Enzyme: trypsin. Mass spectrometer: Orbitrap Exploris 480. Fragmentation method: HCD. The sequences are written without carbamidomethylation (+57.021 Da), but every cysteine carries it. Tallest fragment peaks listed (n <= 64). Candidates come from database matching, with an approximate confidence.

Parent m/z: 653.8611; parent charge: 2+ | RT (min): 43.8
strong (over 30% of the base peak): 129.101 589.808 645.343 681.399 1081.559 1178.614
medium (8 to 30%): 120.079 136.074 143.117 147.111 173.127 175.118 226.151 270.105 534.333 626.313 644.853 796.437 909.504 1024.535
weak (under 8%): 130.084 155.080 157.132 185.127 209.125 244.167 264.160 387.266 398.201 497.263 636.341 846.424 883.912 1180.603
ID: KPGDIDFFIVR
Confidence: near certain, 99%
Could also be: none close
Modifications: none; Chemical formula: C62H95N15O16; Calculated monoisotopic mass: 1305.7081 Da; Explained intensity: 77%; Neutral mass: 1305.708 Da
Labelled peaks:
y10	1178.614
precursor-NH3++	645.343
y9	1081.559
y10++	589.808
y5	681.399
precursor-H2O++	644.853
y1	175.118
y6	796.437
y7	909.504
y8	1024.535
imm(F)	120.079
b2	226.151
internal PGD	270.105
b6	626.313
y4	534.333
b4	398.201
internal PG	155.080
b2-NH3	209.125
y3	387.266